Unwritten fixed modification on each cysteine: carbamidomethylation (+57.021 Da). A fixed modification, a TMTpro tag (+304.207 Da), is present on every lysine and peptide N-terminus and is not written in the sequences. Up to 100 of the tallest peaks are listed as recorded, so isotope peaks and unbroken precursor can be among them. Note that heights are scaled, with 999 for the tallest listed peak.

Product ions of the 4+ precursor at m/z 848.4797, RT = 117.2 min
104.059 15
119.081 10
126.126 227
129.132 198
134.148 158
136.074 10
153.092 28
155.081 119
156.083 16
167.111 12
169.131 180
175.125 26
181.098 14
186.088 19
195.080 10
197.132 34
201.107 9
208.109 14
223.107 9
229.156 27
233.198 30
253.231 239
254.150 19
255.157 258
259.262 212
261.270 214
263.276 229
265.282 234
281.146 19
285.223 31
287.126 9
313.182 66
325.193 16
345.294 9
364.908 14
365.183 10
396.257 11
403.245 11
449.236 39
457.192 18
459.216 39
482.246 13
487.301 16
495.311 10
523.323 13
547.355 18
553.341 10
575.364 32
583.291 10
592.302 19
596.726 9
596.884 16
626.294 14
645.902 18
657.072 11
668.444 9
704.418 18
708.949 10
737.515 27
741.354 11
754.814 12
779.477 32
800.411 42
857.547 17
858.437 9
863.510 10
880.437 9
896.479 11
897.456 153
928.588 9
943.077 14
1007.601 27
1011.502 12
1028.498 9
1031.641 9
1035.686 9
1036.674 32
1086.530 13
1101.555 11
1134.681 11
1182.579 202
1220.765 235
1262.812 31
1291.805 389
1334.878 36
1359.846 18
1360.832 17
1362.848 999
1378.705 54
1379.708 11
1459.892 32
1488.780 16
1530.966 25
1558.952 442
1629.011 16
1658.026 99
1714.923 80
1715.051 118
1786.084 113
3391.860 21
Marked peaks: 800.411: y7, 897.456: y8 +P, 449.236: y8++, 1028.498: y9 +M, 1182.579: y11 +PG, 1378.705: y13 +PV, 737.515: b1 +K, 1035.686: b4 +AVQ, 575.364: b6++ +GG, 1220.765: b7 +A, 1291.805: b8 +A, 1362.848: b9 +A, 1459.892: b10 +P, 1558.952: b11 +V, 1658.026: b12 +V, 1715.051: b13 +G, 1786.084: b14 +A, 943.077: b15++ +V, 880.437: y8-NH3, 858.437: y17-H2O++, 1530.966: a11, 155.081: internal-PG, 186.088: internal-QG, 254.150: internal-VPG, 457.192: internal-MPPM, 482.246: internal-PVPGM, 523.323: internal-PVVGAV, 626.294: internal-PPMTQA, 126.126: reporter, 129.132: reporter, 134.148: reporter, 156.083: internal-PG 13C, 1379.708: y13 13C
Ranked matches:
1. KAVQGGAAAPVVGAVQPVPGMPPMTQAPR 99%
PTMs: only the fixed ones | Formula: C138[13C]14H254N38[15N]4O40S2 | Mass error: -0.8 ppm | Explained intensity: 59% | Backbone bonds with an ion: 17 of 28 | Source protein: U1 small nuclear ribonucleoprotein A (Snrpa, A0A3L7H6Q2) | Residues: 123-151 | Neutral mass: 3389.890 Da | Stretches of unproven order: A2-Q4, P17-V18, P19-G20, P23-R29

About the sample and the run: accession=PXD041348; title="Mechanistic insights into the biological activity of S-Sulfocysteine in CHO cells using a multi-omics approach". Sample organism: Cricetulus griseus. Protease for the digest: trypsin. For these measurements the instrument was timsTOF Pro.